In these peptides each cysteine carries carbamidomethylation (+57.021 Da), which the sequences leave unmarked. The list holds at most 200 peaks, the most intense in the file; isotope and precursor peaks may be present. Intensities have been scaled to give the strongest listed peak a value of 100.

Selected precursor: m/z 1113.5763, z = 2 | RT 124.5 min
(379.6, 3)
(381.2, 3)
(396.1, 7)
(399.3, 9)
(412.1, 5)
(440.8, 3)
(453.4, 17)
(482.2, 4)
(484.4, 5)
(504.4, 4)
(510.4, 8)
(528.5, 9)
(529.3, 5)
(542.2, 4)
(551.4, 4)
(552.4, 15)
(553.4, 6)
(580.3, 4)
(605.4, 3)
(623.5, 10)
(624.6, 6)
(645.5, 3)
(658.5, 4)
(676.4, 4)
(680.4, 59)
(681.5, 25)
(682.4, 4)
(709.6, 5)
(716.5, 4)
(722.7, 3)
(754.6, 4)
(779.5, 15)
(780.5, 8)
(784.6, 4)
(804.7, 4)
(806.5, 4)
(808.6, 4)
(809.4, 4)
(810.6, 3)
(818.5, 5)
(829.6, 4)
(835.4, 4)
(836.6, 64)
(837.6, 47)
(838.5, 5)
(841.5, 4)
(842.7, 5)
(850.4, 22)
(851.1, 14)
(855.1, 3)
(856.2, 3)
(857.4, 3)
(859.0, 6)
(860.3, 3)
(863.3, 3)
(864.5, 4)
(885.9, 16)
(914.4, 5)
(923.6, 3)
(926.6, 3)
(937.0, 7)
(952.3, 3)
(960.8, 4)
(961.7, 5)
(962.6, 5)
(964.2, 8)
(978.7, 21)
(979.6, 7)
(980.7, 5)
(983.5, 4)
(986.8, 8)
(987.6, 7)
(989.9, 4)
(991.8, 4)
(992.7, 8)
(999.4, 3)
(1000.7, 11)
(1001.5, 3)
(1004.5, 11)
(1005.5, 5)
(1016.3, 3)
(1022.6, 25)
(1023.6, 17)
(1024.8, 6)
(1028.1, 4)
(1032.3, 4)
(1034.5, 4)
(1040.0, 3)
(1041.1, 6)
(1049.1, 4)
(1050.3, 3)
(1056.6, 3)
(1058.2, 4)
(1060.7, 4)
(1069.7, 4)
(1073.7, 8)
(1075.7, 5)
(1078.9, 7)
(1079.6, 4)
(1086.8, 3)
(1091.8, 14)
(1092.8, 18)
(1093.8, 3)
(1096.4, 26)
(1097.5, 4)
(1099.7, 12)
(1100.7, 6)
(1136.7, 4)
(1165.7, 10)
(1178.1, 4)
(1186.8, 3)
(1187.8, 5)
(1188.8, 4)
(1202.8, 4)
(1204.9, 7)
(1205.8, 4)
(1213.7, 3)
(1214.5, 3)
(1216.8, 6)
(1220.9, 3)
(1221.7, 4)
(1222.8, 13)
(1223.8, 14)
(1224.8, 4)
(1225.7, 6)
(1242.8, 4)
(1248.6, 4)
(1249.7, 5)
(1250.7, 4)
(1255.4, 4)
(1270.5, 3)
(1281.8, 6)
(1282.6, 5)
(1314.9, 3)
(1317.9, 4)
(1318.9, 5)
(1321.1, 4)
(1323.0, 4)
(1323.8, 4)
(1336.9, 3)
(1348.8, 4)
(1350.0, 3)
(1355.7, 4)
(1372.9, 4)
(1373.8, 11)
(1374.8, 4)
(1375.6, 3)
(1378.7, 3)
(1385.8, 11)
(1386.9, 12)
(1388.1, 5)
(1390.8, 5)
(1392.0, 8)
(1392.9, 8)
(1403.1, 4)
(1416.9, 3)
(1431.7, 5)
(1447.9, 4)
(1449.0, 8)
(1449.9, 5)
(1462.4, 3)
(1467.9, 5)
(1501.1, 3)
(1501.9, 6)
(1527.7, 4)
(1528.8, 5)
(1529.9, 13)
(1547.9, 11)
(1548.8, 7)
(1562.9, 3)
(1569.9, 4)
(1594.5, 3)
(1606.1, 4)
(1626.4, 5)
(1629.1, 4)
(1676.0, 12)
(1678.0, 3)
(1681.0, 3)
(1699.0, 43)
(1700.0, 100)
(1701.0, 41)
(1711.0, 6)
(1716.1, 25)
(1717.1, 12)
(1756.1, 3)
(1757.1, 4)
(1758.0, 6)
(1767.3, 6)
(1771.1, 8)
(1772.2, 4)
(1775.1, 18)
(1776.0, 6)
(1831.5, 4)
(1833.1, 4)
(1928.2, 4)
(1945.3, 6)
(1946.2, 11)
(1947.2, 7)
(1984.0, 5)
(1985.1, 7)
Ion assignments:
m/z 453.4: y4+
m/z 552.4: y5+ +V
m/z 623.5: y6+ +A
m/z 680.4: y7+ +G
m/z 779.5: y8+ +V
m/z 836.6: y9+ +G
m/z 1022.6: y10+ +W
m/z 1222.8: y12+ +LS
m/z 1385.8: y13+ +Y
m/z 1699.0: y16+ +PTD
m/z 850.4: y16++
m/z 1000.7: y19++ +ETA
m/z 528.5: b5+
m/z 841.5: b8+ +PTD
m/z 1004.5: b9+ +Y
m/z 1390.8: b12+ +LSW
m/z 1447.9: b13+ +G
m/z 605.4: y6-H2O+
m/z 818.5: y9-H2O+
m/z 510.4: b5-H2O+
m/z 1099.7: b10-H2O+
m/z 1186.8: b11-H2O+
m/z 1372.9: b12-H2O+
m/z 1528.8: b14-H2O+
m/z 553.4: y5+ isotope
m/z 681.5: y7+ isotope
m/z 780.5: y8+ isotope
m/z 1023.6: y10+ isotope
m/z 1100.7: b10-H2O+ isotope
m/z 1386.9: y13+ isotope
Top candidate: IIETAPTDYLSWGVGAVGNPR[Label:13C(6)15N(4)]
Match confidence: very strong, 99%
Chemical formula: C94[13C]6H154N22[15N]4O31 | Calculated monoisotopic mass: 2225.1356 Da | Precursor error: +1.1 ppm | Bond coverage: 11 of 20

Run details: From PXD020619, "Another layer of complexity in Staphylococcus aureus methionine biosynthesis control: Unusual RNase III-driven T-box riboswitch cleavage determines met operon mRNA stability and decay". The sample is from Staphylococcus aureus subsp. aureus str. Newman. Enzymatic digestion was performed using trypsin. MS/MS fragmentation: CID. Fragment tolerance: 0.5 m/z.